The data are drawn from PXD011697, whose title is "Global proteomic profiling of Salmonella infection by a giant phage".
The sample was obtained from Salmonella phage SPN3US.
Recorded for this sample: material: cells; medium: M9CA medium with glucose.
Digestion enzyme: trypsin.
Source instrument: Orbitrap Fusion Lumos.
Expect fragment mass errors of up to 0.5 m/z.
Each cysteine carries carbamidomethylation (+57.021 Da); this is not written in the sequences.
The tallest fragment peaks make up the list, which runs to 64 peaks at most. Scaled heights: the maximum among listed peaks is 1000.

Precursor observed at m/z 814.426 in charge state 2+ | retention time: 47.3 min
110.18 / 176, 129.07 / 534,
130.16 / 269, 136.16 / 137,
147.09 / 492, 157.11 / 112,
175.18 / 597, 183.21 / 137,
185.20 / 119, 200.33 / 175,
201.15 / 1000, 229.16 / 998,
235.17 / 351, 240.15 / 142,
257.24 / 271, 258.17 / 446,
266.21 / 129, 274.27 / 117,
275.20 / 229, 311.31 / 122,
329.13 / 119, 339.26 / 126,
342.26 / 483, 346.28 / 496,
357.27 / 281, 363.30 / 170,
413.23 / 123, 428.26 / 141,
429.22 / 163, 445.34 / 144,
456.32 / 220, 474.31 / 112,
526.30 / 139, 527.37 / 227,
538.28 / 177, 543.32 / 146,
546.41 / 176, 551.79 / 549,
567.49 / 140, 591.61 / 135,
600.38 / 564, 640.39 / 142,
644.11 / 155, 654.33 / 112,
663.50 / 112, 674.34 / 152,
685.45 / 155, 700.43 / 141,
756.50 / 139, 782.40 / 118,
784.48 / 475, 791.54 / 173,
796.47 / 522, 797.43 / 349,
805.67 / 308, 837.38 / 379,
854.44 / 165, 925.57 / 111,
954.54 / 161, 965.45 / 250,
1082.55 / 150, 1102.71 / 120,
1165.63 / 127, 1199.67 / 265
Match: DILSPHQYQTVAQK
Reliability: 0.99
Not ruled out: -
Modifications: none; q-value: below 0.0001; Neutral mass: 1626.837 Da; Stretches of unproven order: D1-I2
Assignments:
Imm-H	110.18
y(1)-H2O	129.07
Imm-Y	136.16
y(1)	147.09
a(2)	201.15
b(2)	229.16
y(2)-H2O	257.24
y(2)-NH3	258.17
y(2)	275.20
b(3)	342.26
y(3)	346.28
y(4)-NH3	428.26
b(4)	429.22
y(4)	445.34
b(5)	526.30
y(5)	546.41
y(9)(2+)	551.79
y(10)(2+)	600.38
y(11)(2+)	644.11
b(6)	663.50
y(6)	674.34
y(12)(2+)	700.43
b(7)	791.54
parent-H2O(2+)	805.67
y(7)	837.38
b(8)	954.54
y(8)	965.45
b(9)	1082.55
y(9)	1102.71
b(10)-H2O	1165.63
y(10)	1199.67